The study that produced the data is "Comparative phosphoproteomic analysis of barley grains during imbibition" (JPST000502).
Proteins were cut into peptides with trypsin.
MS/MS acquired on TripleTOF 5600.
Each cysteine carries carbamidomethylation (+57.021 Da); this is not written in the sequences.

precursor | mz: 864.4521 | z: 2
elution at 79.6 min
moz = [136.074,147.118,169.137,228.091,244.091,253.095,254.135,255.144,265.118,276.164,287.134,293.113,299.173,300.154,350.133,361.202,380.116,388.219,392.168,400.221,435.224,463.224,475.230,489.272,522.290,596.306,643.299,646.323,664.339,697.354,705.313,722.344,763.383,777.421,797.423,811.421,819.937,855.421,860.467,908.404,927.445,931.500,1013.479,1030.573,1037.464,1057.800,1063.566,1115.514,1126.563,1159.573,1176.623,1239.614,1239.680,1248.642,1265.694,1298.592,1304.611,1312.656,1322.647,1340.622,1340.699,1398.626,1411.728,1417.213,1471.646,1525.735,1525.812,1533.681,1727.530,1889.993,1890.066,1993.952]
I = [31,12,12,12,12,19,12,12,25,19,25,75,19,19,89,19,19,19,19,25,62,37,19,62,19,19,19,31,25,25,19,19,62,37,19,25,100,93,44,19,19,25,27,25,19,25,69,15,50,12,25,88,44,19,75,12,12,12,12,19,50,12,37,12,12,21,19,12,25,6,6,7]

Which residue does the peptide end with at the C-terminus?
A, that is, alanine.

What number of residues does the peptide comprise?
It has 17 residues.

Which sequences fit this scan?
YEGLPSAHASLLTANLA
Reliability: 99%

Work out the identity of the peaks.
imm Y at 136.074, a2 at 265.118, int(TAN) at 287.134, b2 at 293.113, y3-18 at 299.173, y3-17 at 300.154, b3 at 350.133, y4 at 388.219, int(LTAN) at 400.221, a4 at 435.224, b4 at 463.224, y5 at 489.272, b14-18^2 at 697.354, b15^2 at 763.383, b16-17^2 at 811.421, b16^2 at 819.937, b8 at 855.421, b10 at 1013.479, b11 at 1126.563, b12 at 1239.614, y13-17 at 1248.642, y13 at 1265.694, b13 at 1340.699, b14 at 1411.728, b15 at 1525.735

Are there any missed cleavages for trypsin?
None present.